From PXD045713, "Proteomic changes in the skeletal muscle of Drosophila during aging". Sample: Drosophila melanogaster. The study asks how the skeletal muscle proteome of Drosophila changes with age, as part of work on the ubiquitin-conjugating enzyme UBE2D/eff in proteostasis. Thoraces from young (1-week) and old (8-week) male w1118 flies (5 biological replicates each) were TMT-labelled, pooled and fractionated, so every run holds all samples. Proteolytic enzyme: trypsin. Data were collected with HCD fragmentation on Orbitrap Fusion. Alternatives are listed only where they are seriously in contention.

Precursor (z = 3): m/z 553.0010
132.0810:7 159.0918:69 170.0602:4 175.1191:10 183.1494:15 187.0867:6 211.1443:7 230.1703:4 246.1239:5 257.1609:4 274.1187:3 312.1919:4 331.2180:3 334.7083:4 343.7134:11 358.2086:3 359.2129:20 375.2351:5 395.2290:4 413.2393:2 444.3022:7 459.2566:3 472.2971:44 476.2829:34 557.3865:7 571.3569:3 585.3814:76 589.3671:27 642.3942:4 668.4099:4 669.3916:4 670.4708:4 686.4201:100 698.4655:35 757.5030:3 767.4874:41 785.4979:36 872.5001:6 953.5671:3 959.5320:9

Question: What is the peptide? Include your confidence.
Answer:
- [+229.1629]-EILISWPLTTVR (confidence 0.99)

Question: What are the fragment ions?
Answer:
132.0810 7 ?
159.0918 69 immonium W
170.0602 4 ?
175.1191 10 y(1)
183.1494 15 PL-CO internal
187.0867 6 ?
211.1443 7 PL internal
230.1703 4 cleaved tag
246.1239 5 SW-CO internal
257.1609 4 y(2)-NH3
274.1187 3 SW internal
312.1919 4 PLT internal
331.2180 3 a(1)
334.7083 4 y(6)-H2O^2+
343.7134 11 y(6)^2+
358.2086 3 y(3)-NH3
359.2129 20 b(1)
375.2351 5 y(3)
395.2290 4 ?
413.2393 2 PLTT internal
444.3022 7 a(2)
459.2566 3 y(4)-NH3
472.2971 44 b(2)
476.2829 34 y(4)
557.3865 7 a(3)
571.3569 3 y(5)-H2O
585.3814 76 b(3)
589.3671 27 y(5)
642.3942 4 ?
668.4099 4 y(6)-H2O
669.3916 4 y(6)-NH3
670.4708 4 a(4)
686.4201 100 y(6)
698.4655 35 b(4)
757.5030 3 a(5)
767.4874 41 b(5)-H2O
785.4979 36 b(5)
872.5001 6 y(7)
953.5671 3 b(6)-H2O
959.5320 9 y(8)